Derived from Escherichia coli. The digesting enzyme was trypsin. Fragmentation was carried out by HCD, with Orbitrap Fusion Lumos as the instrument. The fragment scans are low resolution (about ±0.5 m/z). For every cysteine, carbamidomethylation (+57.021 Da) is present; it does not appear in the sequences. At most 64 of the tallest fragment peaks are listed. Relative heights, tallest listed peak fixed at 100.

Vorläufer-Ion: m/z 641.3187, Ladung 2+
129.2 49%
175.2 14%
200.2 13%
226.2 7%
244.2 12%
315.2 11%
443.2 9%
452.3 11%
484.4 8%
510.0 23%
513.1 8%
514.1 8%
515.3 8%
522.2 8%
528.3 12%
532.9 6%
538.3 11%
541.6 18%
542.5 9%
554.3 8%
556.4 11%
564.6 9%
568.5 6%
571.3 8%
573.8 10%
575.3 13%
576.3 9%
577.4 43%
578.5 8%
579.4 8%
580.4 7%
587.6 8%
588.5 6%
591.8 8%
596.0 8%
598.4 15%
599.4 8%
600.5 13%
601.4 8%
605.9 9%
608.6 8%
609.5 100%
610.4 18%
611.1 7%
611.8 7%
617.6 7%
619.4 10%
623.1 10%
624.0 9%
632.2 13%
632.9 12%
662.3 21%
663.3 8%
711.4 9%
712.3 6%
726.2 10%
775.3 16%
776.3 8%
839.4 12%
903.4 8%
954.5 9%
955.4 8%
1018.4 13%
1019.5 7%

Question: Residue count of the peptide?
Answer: It contains 11 residues.

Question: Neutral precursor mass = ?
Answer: M = (m/z − 1.00728) × 2 = 1280.623 Da.

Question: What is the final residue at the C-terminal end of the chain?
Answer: R (arginine).

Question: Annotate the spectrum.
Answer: {"y1": 175.2, "y5": 579.4, "y6": 726.2, "y7": 839.4, "y8++": 484.4, "y10++": 605.9, "b2": 200.2, "b3": 315.2, "b4": 443.2, "b5": 556.4, "y9-H2O++": 532.9, "b5-H2O": 538.3, "a5": 528.3, "prec-H2O++": 632.2}

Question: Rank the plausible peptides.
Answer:
  AKDKIM[Oxidation]M[Oxidation]GAER: 99%